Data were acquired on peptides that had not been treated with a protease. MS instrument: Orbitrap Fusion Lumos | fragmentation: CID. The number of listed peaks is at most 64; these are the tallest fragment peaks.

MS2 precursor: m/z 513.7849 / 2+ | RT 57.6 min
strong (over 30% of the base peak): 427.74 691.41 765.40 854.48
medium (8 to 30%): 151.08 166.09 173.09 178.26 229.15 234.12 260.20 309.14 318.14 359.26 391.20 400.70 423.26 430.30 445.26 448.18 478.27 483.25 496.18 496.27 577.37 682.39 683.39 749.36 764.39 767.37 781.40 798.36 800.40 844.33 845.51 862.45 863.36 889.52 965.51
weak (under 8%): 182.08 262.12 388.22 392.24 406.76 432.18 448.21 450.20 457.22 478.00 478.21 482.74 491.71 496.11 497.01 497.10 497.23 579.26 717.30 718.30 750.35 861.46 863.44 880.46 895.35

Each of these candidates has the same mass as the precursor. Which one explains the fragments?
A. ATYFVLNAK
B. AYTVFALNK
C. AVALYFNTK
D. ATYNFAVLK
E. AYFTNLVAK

Option D.

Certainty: 0.99
Ion assignments: [(854.48, "y7"), (427.74, "y7²⁺"), (691.41, "y6"), (260.20, "y2"), (577.37, "y5"), (234.12, "internal-NF-CO"), (173.09, "b2"), (767.37, "b7"), (359.26, "y3"), (430.30, "y4"), (862.45, "b8-H2O"), (318.14, "b3-H2O"), (478.27, "y8²⁺"), (749.36, "b7-H2O"), (262.12, "internal-NF"), (880.46, "b8"), (579.26, "b5-H2O"), (432.18, "b4-H2O"), (450.20, "b4"), (750.35, "b7-NH3")]